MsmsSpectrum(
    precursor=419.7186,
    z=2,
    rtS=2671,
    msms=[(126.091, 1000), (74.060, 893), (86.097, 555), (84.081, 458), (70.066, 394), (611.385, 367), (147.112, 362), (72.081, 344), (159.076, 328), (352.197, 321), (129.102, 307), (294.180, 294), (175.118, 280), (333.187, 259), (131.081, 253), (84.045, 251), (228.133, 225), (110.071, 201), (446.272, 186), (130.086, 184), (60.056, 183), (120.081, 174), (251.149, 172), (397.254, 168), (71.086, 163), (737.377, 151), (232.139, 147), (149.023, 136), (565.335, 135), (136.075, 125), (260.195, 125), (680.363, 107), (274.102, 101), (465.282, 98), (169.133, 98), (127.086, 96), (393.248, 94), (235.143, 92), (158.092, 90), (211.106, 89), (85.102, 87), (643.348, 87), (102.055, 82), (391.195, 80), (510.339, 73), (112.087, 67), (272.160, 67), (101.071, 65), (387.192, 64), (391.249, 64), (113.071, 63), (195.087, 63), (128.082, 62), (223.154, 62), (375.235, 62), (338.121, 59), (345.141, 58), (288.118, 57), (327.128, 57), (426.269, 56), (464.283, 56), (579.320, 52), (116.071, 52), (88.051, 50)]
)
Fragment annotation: {"immonium V": 72.081, "a1": 74.060, "immonium K-NH3": 84.081, "immonium F": 120.081, "y1-H2O": 129.102, "y1-NH3": 130.086, "a2": 131.081, "y1": 147.112, "b2": 159.076, "int(TAV)": 272.160, "b3": 274.102, "int(DTA)": 288.118, "y2": 294.180, "int(GDTA)": 345.141, "y3-H2O": 375.235, "y3": 393.248, "y4-H2O": 446.272, "y4": 464.283, "y5": 565.335, "y6": 680.363, "y7": 737.377}
Candidate: TGDTAVFK (high)
Mods: none
Theoretical neutral mass: 837.4232 Da
Mass error: -0.7 ppm
Share of listed intensity explained: 40%
Cleavages seen: 7 of 7
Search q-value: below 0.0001
Species: Mus musculus
Precursor neutral mass: 837.423 Da
Order not fixed by the main ion series: none

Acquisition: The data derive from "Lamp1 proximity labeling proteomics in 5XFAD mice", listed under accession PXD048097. Organism of origin: Mus musculus. Proteins were subjected to digestion with trypsin. Instrument = Q Exactive; fragmentation = HCD.